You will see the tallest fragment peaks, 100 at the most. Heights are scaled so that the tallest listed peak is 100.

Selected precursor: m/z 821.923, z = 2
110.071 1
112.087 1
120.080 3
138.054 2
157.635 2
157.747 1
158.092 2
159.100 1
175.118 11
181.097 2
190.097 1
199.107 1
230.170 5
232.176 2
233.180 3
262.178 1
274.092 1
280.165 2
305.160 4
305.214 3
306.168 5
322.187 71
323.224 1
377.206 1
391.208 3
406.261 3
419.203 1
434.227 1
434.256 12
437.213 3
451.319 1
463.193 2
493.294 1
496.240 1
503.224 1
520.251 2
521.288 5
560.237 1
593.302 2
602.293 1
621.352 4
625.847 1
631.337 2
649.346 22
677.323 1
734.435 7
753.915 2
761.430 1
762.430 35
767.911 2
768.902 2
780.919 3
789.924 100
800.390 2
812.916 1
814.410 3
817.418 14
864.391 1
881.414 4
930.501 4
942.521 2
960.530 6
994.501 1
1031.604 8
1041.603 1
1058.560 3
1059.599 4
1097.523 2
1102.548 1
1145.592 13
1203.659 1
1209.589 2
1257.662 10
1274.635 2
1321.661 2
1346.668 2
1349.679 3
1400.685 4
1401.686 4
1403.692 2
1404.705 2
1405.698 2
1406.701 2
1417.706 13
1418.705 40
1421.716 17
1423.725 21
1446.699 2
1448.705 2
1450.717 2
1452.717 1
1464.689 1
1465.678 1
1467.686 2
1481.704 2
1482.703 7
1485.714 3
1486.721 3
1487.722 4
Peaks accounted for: imm(R-NH3) = 112.09, imm(F) = 120.08, y1-NH3 = 158.09, y1 = 175.12, y2-NH3 = 305.16, whole tag = 305.21, y2 = 322.19, a1 = 406.26, y3-H2O = 419.20, b1 = 434.26, y3 = 437.21, a2 = 493.29, y4-CH4SO = 520.25, b2 = 521.29, internal PTVM[+15.9949]D = 560.24, a3 = 621.35, b3-H2O = 631.34, b3 = 649.35, a4 = 734.44, b4 = 762.43, p-CH4SO 2+ = 789.92, p-H2O 2+ = 812.92, y7-CH4SO = 817.42, y7-NH3 = 864.39, y7 = 881.41, y8-CH4SO = 930.50, b6-H2O = 942.52, b6 = 960.53, y8 = 994.50, a7 = 1031.60, y9-CH4SO = 1058.56, b7 = 1059.60, y10-CH4SO = 1145.59, y10 = 1209.59, b9-CH4SO = 1257.66, b9 = 1321.66, b10-H2O = 1450.72
Candidate peptides:
- [+304.2071]-ESQLPTVM[+15.9949]DFR (high, 99%)
Formula: C65[13C]7H116N16[15N]2O23S
Monoisotopic mass: 1641.8357 Da
Matched intensity: 64%
Backbone bonds with an ion: 9 of 10
Protein: Apolipoprotein B-100 (APOB, P04114)
Species: Homo sapiens
Stretches of unproven order: P5-T6

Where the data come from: The biological source of the sample is Homo sapiens. Peptides were generated by digestion with trypsin. Mass spectrometer: Orbitrap Exploris 480. Fragmentation method: HCD.